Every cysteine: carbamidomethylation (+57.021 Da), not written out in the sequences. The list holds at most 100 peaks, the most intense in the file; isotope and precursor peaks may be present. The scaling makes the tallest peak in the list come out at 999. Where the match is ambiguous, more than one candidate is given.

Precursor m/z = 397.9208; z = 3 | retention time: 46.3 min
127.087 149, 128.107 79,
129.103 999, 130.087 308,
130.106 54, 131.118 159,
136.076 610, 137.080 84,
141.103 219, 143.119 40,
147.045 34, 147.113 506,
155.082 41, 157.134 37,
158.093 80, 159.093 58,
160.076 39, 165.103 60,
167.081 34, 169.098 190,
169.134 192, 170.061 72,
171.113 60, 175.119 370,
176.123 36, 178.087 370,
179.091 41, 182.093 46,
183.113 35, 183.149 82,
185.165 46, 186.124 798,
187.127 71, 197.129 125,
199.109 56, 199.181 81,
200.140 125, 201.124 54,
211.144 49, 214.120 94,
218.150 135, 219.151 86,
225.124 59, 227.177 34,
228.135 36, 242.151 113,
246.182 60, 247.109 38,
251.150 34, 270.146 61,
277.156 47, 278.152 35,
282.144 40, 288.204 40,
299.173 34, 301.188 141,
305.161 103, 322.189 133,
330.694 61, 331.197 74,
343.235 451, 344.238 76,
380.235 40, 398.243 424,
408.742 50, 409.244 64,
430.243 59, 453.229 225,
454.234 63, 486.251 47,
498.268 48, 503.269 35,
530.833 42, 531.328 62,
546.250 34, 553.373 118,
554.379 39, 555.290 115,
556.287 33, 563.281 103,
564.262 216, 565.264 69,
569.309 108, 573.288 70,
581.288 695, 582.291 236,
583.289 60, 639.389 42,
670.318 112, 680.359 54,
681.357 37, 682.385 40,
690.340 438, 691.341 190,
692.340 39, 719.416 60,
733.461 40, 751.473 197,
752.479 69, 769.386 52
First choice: LQAKPTPIPVK - 0.99
Modified residues: none | Theoretical neutral mass: 1190.7387 Da | Matched intensity: 26% | Backbone bonds with an ion: 6 of 10 | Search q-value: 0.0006
Labelled peaks: y1-H2O (129.10), y1 (147.11), y3 (343.24), y1-NH3 (130.09), y7 (751.47), y5 (553.37), b2 (242.15), y3 isotope (344.24), y7 isotope (752.48), y10-NH3^2+ (531.33), b7-NH3 (719.42), y2 (246.18), b2-NH3 (225.12), y1-H2O isotope (130.11), y10-H2O^2+ (530.83), b6 (639.39), y7-H2O (733.46), y5 isotope (554.38)

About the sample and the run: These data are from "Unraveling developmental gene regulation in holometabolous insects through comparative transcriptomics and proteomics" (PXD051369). The sample under study is from Bombyx mori. Enzyme used for proteolysis: trypsin. Data were collected with HCD fragmentation on Orbitrap Exploris 480.